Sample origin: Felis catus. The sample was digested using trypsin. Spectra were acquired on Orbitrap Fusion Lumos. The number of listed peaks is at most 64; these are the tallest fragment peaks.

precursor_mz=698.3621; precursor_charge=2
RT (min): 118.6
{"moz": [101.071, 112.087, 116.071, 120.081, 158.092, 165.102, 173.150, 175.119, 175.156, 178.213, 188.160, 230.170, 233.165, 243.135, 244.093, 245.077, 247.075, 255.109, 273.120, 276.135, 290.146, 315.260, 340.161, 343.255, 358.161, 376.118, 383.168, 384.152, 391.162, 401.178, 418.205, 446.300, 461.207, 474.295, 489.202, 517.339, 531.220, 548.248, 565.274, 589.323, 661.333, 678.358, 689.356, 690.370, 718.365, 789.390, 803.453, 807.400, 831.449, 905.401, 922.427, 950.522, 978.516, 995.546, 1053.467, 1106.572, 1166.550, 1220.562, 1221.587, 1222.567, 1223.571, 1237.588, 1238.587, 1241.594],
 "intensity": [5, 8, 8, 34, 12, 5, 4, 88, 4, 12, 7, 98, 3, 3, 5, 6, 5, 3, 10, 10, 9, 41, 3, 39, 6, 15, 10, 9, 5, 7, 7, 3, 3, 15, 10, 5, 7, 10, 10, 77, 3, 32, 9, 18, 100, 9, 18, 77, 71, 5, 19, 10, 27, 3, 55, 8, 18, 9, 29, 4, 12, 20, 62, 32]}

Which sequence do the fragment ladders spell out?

The precursor's neutral mass is 1394.710 Da, given m/z 698.3621 and charge 2+.

y series, reading in from the C-terminus, initial value water plus a proton (19.018):
y1 175.119: +156.101 = R
y2 290.146: +115.027 = D
y3 418.205: +128.059 = Q
y4 565.274: +147.069 = F
y5 678.358: +113.084 = L/I
y6 807.400: +129.042 = E
y7 922.427: +115.027 = D
y8 1053.467: +131.040 = M
What remains between the final y ion and the whole peptide (MH+)? 342.25 = L/I with the terminal +229.16

b ladder as read from the N-terminus, with a proton (1.007) as the base:
b1 343.255: +342.248 = L/I with the terminal +229.16
b2 474.295: +131.040 = M
b3 589.323: +115.028 = D
b4 718.365: +129.042 = E
b5 831.449: +113.084 = L/I
b6 978.516: +147.067 = F
b7 1106.572: +128.056 = Q
Gap from the last b ion to MH+ - H2O: 271.13 = a gap, perhaps D + R

It matches [TMT6plex]-IMDELFQDR, which is 1394.707 Da by calculation. Caveat: nothing in these steps tells L from I.

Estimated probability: 99%
Assignments: b4 at 718.365 | cleaved tag at 230.170 | y1 at 175.119 | y6 at 807.400 | b3 at 589.323 | b5 at 831.449 | y8 at 1053.467 | a1 at 315.260 | b1 at 343.255 | imm(F) at 120.081 | y5 at 678.358 | b6 at 978.516 | y7 at 922.427 | a4 at 690.370 | a5 at 803.453 | int MDE at 376.118 | b2 at 474.295 | y1-NH3 at 158.092 | y4 at 565.274 | int MDEL at 489.202 | int FQ at 276.135 | a6 at 950.522 | y4-NH3 at 548.248 | y2-NH3 at 273.120 | y2 at 290.146 | y6-H2O at 789.390 | p-H2O(2+) at 689.356 | b7 at 1106.572 | imm(R-NH3) at 112.087 | y3-NH3 at 401.178 | y3 at 418.205 | int DE at 245.077 | int DEL at 358.161 | imm(Q) at 101.071 | int FQD at 391.162 | int MD at 247.075 | int QD at 244.093 | y7-NH3 at 905.401 | y5-NH3 at 661.333 | a2 at 446.300 | int EL at 243.135